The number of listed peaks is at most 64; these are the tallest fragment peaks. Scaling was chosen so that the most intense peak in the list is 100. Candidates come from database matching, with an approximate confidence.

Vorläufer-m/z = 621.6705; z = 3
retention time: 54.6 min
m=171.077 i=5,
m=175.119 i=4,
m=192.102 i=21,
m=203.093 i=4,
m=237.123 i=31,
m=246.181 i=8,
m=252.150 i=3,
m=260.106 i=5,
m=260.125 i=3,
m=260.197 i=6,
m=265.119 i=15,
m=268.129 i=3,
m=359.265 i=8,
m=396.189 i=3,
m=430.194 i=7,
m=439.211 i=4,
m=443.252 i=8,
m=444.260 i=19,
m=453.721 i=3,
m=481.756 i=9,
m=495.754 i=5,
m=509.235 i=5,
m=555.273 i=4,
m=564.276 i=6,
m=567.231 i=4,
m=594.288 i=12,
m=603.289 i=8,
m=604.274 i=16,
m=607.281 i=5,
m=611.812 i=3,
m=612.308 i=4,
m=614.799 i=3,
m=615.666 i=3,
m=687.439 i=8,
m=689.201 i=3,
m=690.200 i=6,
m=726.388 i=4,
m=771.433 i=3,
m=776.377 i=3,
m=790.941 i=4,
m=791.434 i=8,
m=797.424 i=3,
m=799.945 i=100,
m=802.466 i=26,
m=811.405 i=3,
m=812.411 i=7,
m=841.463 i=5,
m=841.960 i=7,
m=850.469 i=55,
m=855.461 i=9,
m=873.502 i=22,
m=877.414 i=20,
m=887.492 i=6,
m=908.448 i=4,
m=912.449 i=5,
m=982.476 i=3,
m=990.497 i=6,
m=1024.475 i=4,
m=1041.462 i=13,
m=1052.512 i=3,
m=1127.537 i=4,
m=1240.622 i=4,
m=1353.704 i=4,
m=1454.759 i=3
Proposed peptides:
  YTGTRPSNLAN[Deamidated]NTILVK, 95%
Elemental formula: C81H135N23O27
Mass error: -0.1 ppm
Matched intensity: 56%
Bonds covered: 9 of 16
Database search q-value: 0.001
Precursor neutral mass: 1861.990 Da
Order not fixed by the main ion series: T4-N8, N12-I14, V16-K17
Explained peaks: 799.95 (y15++); 850.47 (y16++); 237.12 (a2); 802.47 (y7); 873.50 (y8); 877.41 (b8); 265.12 (b2); 359.27 (y3); 687.44 (y6); 791.43 (y15-NH3++); 246.18 (y2); 841.96 (y16-NH3++); 990.50 (b9); 495.75 (b9++); 841.46 (y16-H2O++); 790.94 (y15-H2O++); 439.21 (b8++); 771.43 (y14++); 260.13 (internal-TGT); 615.67 (p-H2O+++)

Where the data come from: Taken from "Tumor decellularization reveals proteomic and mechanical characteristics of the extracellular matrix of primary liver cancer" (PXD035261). The sample was obtained from Homo sapiens. The study characterizes the extracellular matrix of primary liver cancers (hepatocellular carcinoma and cholangiocarcinoma) by decellularizing tumor and adjacent liver tissue and profiling the matrix proteome, alongside mechanical testing. Tumor and adjacent non-tumor matrix scaffolds from patients were analyzed by label-free proteomics, some with repeat injections. Peptides were produced with trypsin as the protease. Which instrument and fragmentation? Orbitrap Fusion Lumos and HCD.